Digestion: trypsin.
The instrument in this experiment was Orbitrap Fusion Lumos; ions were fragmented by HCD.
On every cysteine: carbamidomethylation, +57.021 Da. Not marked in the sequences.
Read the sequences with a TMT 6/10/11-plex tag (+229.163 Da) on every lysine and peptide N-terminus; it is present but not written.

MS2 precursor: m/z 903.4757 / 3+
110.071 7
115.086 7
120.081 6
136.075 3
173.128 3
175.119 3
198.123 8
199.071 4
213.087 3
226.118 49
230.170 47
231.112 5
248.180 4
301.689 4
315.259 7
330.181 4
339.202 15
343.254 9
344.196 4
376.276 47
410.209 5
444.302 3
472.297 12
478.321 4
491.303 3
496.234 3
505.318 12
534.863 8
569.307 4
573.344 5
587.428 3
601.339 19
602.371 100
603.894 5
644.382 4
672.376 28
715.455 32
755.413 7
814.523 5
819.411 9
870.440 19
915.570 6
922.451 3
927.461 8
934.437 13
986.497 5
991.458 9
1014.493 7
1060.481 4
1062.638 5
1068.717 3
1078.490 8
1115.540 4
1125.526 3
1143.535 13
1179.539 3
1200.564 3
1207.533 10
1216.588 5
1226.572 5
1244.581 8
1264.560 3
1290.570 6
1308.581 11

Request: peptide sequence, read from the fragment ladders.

Given a precursor m/z of 903.4757 and a charge of 3+, the neutral mass equals 2707.405 Da.

y ions, from the C-terminus, starting at water plus a proton (19.018):
y1 376.276: +357.258 = K(+229.16)
y2 505.318: +129.042 = E
y3 602.371: +97.053 = P
y4 715.455: +113.084 = L/I
y5 814.523: +99.068 = V
y6 915.570: +101.047 = T
y7 1062.638: +147.068 = F
Whole peptide (MH+) minus the last y ion: 1645.77 = an unassigned stretch

b ions, from the N-terminus, starting at a proton (1.007):
b1 343.254: +342.247 = L/I with the terminal +229.16
b2 472.297: +129.043 = E
b3 601.339: +129.042 = E
b4 672.376: +71.037 = A
b5 819.411: +147.035 = M(+15.99)
b6 934.437: +115.026 = D
b7 991.458: +57.021 = G
b8 1078.490: +87.032 = S
b9 1207.533: +129.043 = E
b10 1308.581: +101.048 = T

Between the cleavages of b 1308.581 and y 1062.638, by the precursor mass: 338.20 = an unassigned stretch

Reading, N- to C-terminus: LEEAM[Oxidation]DGSET[338.20 Da]FTVLPEK (unresolved stretches are given as masses). L = Leu or Ile.

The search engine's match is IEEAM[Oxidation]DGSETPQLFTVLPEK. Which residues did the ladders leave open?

338.20 = PQL (calculated 338.195)
Total: 2707.403 Da calculated, 2707.405 Da from the precursor.

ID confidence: 0.99
Identified fragments: y1 (376.28), y2 (505.32), y3 (602.37), y3²⁺ (301.69), y4 (715.46), y5 (814.52), y6 (915.57), y7 (1062.64), b1 (343.25), b2 (472.30), b3 (601.34), b4 (672.38), b5 (819.41), b6 (934.44), b7 (991.46), b8 (1078.49), b9 (1207.53), b10 (1308.58), b5-CH4SO (755.41), b6-CH4SO (870.44), b7-CH4SO (927.46), b8-CH4SO (1014.49), b8-H2O (1060.48), b9-CH4SO (1143.54), b10-CH4SO (1244.58), b10-H2O (1290.57), a1 (315.26), a2 (444.30), a3 (573.34), a4 (644.38), a9 (1179.54), PQ-CO internal (198.12), PQ internal (226.12), PQL internal (339.20), immonium F (120.08), cleaved tag (230.17)